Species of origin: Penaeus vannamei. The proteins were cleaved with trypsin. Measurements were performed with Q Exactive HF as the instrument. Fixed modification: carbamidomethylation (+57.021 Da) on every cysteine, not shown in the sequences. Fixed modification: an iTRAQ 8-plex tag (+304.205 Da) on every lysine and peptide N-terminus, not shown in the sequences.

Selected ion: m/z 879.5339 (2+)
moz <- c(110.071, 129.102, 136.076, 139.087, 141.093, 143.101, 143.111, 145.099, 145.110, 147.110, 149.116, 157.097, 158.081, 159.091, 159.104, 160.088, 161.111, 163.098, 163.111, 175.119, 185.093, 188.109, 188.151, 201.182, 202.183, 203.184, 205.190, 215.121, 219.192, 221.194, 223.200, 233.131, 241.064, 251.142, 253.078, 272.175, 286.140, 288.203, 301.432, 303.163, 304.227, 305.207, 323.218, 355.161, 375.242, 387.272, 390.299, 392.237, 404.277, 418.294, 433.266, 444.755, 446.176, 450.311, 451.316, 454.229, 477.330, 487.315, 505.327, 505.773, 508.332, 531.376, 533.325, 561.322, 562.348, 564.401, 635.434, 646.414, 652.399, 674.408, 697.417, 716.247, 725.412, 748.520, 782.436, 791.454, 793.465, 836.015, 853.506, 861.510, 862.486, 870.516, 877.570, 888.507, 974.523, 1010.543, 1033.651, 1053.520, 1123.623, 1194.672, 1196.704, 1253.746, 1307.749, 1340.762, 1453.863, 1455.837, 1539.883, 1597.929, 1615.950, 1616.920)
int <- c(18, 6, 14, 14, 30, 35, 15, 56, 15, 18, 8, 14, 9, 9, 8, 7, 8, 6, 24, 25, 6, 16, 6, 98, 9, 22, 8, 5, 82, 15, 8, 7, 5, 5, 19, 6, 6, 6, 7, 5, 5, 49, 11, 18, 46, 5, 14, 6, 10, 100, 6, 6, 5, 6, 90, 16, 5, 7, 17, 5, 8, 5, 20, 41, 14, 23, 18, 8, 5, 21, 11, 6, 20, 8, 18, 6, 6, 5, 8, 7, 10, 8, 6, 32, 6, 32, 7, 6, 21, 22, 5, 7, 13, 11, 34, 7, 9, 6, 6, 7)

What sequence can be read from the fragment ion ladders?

A neutral mass of 1757.053 Da follows from the precursor at m/z 879.5339 with charge 2+.

The y series is read from the C-terminus and starts from water plus a proton (19.018):
y1 451.316: +432.298 = K(+304.21)
y2 564.401: +113.085 = L/I
y3 635.434: +71.033 = A
y4 748.520: +113.086 = L/I
y5 877.570: +129.050 = E
y7 1033.651: +156.081 = possibly G + V (order not shown)
y8 1196.704: +163.053 = Y
y10 1340.762: +144.058 = possibly G + S (order not shown)
Remainder from the last y ion to MH+: 417.30 = L/I with the terminal +304.21

b series, read from the N-terminus, starting from a proton (1.007):
b1 418.294: +417.287 = L/I with the terminal +304.21
b2 505.327: +87.033 = S
b3 562.348: +57.021 = G
b4 725.412: +163.064 = Y
b5 782.436: +57.024 = G
b7 1010.543: +228.107 = possibly D + L/I, or E + V, or M + P (order not shown)
b8 1123.623: +113.080 = L/I
b9 1194.672: +71.049 = A
b10 1307.749: +113.077 = L/I
(MH+ - H2O) less the final b ion: 432.30 = K(+304.21)

Between the cleavages of b 782.436 and y 877.570, by the precursor mass: 99.06 = V

The peptide comes out as LSGYGVELAIK, calculated mass 1757.055 Da. The mass differences alone cannot distinguish L from I.

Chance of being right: 0.99
Peak labels: 136.076 is immonium Y, 286.140 is int GVE, 390.299 is a(1), 418.294 is b(1), 451.316 is y(1), 477.330 is a(2), 487.315 is b(2)-H2O, 505.327 is b(2), 508.332 is y(7)-H2O 2+, 562.348 is b(3), 564.401 is y(2), 635.434 is y(3), 697.417 is a(4), 725.412 is b(4), 748.520 is y(4), 782.436 is b(5), 870.516 is precursor-H2O 2+, 877.570 is y(5), 1010.543 is b(7), 1033.651 is y(7), 1123.623 is b(8), 1194.672 is b(9), 1196.704 is y(8), 1253.746 is y(9), 1307.749 is b(10), 1340.762 is y(10)